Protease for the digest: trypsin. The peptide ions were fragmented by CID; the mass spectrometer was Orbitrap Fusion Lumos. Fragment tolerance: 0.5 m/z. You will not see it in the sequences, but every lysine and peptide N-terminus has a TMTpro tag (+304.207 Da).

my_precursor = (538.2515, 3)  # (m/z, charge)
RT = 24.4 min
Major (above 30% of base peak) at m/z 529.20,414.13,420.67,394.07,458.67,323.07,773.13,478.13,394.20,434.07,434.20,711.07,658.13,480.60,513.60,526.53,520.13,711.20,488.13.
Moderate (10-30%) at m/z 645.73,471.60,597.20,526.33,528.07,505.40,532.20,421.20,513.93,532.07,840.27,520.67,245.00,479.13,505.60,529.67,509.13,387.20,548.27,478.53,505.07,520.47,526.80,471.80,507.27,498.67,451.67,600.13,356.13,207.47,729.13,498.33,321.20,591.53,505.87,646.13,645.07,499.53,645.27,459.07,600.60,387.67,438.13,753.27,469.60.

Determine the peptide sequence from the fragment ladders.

For precursor m/z 538.2515 and charge 3+: neutral mass 1611.733 Da.

y series, read from the C-terminus, starting from water plus a proton (19.018):
y? 414.13: +395.11 = a gap (residues unknown)
y? 529.20: +115.07 = D
y? 658.13: +128.93 = E
y? 773.13: +115.00 = D
From the end of the y ladder to the whole peptide (MH+): 839.61 = a gap, perhaps C + K(+304.21), after taking off the terminal +304.21

Reading from the N-terminal end, the b series starts at a proton (1.007):
b1 434.07: +433.06 = E with the terminal +304.21
b2 597.20: +163.13 = Y
b3 711.20: +114.00 = N
b4 840.27: +129.07 = E

The steps fix EYNEDED[395.11], where a mass stands for residues that they leave open.

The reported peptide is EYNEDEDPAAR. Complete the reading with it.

The gap of 395.11 is PAAR, calculated 395.228.
Peptide mass: 1611.734 Da (calculated).

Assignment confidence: very high
Peaks accounted for: 529.20 (y5), 414.13 (y4), 773.13 (y7), 478.13 (b5 2+), 434.07 (b1), 658.13 (y6), 711.20 (b3), 597.20 (b2), 532.20 (precursor-H2O 3+), 840.27 (b4), 387.20 (y7 2+), 451.67 (y8 2+), 600.13 (b7 2+)